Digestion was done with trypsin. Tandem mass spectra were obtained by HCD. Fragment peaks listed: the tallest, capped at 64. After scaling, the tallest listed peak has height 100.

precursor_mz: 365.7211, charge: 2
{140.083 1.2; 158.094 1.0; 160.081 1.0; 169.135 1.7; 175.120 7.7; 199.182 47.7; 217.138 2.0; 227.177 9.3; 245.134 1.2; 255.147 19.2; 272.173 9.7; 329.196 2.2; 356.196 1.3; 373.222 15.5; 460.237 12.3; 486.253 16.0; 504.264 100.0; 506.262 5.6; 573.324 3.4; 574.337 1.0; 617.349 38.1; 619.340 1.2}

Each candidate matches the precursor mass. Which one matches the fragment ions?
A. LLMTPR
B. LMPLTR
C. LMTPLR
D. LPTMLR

Candidate A. The counts of b and y ions that match are 6 for A, 3 for B, 3 for C and 2 for D.

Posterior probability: 99%
Interpreted peaks: 175.120 (y1), 272.173 (y2), 373.222 (y3), 504.264 (y4), 617.349 (y5), 227.177 (b2), 158.094 (y1-NH3), 255.147 (y2-NH3), 356.196 (y3-NH3), 486.253 (y4-H2O), 199.182 (a2), 217.138 (int. LM-CO), 245.134 (int. LM)